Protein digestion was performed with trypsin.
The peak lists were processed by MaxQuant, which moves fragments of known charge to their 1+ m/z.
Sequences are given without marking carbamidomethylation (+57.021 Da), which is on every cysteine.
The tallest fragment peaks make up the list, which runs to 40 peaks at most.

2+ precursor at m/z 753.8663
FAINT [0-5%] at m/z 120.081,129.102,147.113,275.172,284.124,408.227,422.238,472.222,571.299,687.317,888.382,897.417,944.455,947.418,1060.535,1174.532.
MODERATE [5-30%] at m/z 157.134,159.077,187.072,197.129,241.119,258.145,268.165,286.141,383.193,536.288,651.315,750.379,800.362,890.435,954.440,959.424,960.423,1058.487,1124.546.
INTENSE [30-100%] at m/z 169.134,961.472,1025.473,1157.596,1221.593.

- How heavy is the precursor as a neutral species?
  1505.718 Da, from (m/z − 1.00728) × 2.

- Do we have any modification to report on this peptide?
  Yes, this peptide carries deamidation on N1 and oxidation on M8.

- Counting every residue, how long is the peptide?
  The peptide is 14 residues long.

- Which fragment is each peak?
  147.113  y1 +K
275.172  y2 +Q
422.238  y3 +F
536.288  y4 +N
651.315  y5 +D
750.379  y6 +V
897.417  y7 +M(+15.99)
954.440  y8 +G
1025.473  y9 +A
1124.546  y10 +V
1221.593  y11 +P
187.072  b2 +N(+0.98)A
286.141  b3 +V
383.193  b4 +P
129.102  y1-H2O
890.435  y8-CH4SO
961.472  y9-CH4SO
1157.596  y11-CH4SO
159.077  a2
258.145  a3
169.134  internal VP-CO
197.129  internal VP
268.165  internal AVP
472.222  internal PVAGM(+15.99)
120.081  immonium F

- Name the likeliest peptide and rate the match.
    N(+0.98)AVPVAGM(+15.99)VDNFQK [0.98]

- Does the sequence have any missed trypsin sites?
  Zero missed sites.